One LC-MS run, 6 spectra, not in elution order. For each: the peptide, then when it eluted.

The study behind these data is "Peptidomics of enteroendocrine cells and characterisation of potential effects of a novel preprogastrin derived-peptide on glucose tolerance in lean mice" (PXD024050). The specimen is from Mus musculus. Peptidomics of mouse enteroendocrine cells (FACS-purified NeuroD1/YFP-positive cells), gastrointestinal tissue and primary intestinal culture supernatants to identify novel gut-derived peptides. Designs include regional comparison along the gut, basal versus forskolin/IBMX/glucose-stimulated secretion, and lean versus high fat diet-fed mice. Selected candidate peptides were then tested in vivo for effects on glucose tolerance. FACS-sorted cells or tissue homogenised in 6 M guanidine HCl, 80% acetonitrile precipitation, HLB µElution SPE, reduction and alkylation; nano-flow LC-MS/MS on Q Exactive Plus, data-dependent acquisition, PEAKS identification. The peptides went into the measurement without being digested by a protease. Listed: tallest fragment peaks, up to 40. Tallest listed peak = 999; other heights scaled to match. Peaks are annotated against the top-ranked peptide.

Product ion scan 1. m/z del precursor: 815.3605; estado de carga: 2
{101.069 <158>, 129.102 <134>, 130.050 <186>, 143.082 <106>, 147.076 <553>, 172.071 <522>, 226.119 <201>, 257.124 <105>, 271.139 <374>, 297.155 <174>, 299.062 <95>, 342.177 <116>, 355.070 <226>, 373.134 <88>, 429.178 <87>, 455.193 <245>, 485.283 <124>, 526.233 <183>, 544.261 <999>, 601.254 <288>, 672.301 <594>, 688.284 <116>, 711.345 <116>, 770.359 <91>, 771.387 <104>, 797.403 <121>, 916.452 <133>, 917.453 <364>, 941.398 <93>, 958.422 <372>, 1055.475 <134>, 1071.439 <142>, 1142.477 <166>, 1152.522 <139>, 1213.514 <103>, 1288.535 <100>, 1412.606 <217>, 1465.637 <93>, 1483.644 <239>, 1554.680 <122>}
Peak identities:
147.076 y2 +AG
672.301 y7
1288.535 y13
172.071 b2 +GN
271.139 b3 +V
342.177 b4 +A
601.254 b7 +GDS
958.422 b10 +KND
1055.475 b11 +P
1152.522 b12 +P
1412.606 b14 +ME
1483.644 b15 +A
1554.680 b16 +A
1213.514 y12-H2O
711.345 b8-H2O
941.398 b10-NH3
1465.637 b15-H2O
143.082 internal AA
429.178 internal PMEA
455.193 internal PPME
526.233 internal PPMEA
Peptide candidates:
  GNVAGDSKNDPPMEAAG - 99%
Recorded at 39.7 min

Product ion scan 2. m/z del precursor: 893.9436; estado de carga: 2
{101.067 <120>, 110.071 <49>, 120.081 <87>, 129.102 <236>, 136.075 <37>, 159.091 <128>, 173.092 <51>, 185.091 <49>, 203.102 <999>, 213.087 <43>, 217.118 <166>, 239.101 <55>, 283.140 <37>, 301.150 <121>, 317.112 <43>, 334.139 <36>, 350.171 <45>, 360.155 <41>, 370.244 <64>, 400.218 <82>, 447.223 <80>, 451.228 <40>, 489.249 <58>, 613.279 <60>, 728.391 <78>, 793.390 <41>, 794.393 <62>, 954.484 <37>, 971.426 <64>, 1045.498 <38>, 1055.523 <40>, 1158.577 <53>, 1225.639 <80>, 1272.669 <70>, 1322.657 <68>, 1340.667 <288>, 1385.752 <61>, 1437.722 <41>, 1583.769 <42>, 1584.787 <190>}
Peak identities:
203.102 y2 +PS
350.171 y3 +F
447.223 y4 +P
370.244 b3 +KLQ
728.391 b7
954.484 b9 +PE
1225.639 b12 +TGL
1340.667 b13 +D
1437.722 b14 +P
1584.787 b15 +F
185.091 y2-H2O
1322.657 b13-H2O
213.087 internal DP
360.155 internal DPF
613.279 internal PETGLD
120.081 imm F
Peptide candidates:
  KLQPSSSPETGLDPFPS - 99%
Recorded at 64.5 min

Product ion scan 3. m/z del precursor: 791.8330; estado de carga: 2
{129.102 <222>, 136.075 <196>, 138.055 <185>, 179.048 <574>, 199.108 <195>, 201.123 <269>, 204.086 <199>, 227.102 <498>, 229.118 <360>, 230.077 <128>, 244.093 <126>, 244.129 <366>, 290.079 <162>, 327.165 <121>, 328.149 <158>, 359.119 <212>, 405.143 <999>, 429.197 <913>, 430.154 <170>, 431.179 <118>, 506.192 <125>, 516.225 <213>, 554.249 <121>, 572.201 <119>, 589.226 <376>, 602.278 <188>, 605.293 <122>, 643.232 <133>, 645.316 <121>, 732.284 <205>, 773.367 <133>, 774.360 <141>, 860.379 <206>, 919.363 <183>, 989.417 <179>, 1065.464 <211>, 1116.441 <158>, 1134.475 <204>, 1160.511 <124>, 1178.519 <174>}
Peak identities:
179.048 y1 +C(cam)
405.143 y3 +PE
506.192 y4 +T
732.284 y6 +PE
860.379 y7 +K
989.417 y8 +E
229.118 b2 +ID
431.179 b4 +SD
1178.519 b10
290.079 y2-H2O
1134.475 y9-H2O
1160.511 b10-H2O
201.123 a2
199.108 internal TP
227.102 internal PE
328.149 internal PET
136.075 imm Y
Peptide candidates:
  IDSDYEKPETPEC(cam) - 99%
Recorded at 40.9 min

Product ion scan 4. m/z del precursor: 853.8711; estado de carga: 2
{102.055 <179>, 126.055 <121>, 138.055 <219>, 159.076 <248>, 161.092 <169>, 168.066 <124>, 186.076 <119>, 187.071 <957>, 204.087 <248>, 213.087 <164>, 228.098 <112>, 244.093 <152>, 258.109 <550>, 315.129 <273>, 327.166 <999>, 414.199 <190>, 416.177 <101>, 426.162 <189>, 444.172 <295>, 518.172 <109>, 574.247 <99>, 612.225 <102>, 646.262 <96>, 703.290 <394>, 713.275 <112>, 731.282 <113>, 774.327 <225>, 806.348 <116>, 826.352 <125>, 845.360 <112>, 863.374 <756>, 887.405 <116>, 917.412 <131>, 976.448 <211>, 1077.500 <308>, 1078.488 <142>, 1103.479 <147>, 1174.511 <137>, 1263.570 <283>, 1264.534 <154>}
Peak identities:
161.092 y2 +AA
806.348 y8
863.374 y9 +G
976.448 y10 +L
1077.500 y11 +T
1263.570 y13 +GE
187.071 b2 +DA
258.109 b3 +A
315.129 b4 +G
444.172 b5 +E
731.282 b8 +GET
426.162 b5-H2O
612.225 b7-H2O
713.275 b8-H2O
826.352 b9-H2O
159.076 a2
416.177 a5
703.290 a8
845.360 prec-NH3^2
244.093 internal GEG
102.055 imm E
Peptide candidates:
  DAAGEGETLGKDGSEEAA - 99%
Recorded at 33.8 min

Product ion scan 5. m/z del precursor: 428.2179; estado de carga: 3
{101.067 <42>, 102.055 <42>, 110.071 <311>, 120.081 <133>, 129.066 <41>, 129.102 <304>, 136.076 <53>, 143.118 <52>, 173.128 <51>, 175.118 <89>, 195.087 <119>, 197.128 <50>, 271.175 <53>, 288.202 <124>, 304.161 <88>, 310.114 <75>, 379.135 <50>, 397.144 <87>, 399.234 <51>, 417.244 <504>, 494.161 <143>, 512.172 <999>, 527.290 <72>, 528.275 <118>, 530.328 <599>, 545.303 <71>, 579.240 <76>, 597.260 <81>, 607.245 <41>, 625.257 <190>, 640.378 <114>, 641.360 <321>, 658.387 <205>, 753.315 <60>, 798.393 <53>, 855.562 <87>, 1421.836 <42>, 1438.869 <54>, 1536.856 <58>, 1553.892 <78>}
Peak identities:
288.202 y2 +RI
417.244 y3 +E
530.328 y4 +L
658.387 y5 +Q
195.087 b2 +HG
310.114 b3 +D
397.144 b4 +S
512.172 b5 +D
625.257 b6 +L
753.315 b7 +Q
271.175 y2-NH3
399.234 y3-H2O
640.378 y5-H2O
641.360 y5-NH3
379.135 b4-H2O
494.161 b5-H2O
607.245 b6-H2O
597.260 a6
527.290 internal QLER
102.055 imm E
110.071 imm H
Peptide candidates:
  HGDSDLQLERI - 99%
Recorded at 62.0 min

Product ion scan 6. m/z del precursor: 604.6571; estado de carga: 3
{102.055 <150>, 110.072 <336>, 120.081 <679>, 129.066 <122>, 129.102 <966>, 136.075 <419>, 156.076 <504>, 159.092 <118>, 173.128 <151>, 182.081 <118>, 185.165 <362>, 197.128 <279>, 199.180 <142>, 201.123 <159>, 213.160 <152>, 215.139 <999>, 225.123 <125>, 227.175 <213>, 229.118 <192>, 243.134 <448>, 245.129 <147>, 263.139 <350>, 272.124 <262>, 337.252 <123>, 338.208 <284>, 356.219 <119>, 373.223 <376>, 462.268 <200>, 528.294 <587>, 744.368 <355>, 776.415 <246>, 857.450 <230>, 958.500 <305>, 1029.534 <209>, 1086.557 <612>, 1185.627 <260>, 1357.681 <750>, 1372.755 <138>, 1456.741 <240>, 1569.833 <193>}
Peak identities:
156.076 y1 +H
528.294 y4 +PFK
744.368 y6 +TD
857.450 y7 +I
958.500 y8 +T
1029.534 y9 +A
1086.557 y10 +G
1185.627 y11 +V
1357.681 y13 +GD
1456.741 y14 +V
1569.833 y15 +L
243.134 b2 +EI
356.219 b3 +L
776.415 y15-H2O^2
225.123 b2-H2O
338.208 b3-H2O
102.055 a1
215.139 a2
129.066 internal GA
185.165 internal LV-CO
199.180 internal IL-CO
213.160 internal LV
227.175 internal IL
245.129 internal PF
272.124 internal VGD
373.223 internal PFK
110.072 imm H
120.081 imm F
Peptide candidates:
  EILVGDVGATITDPFKH - 99%
Recorded at 69.8 min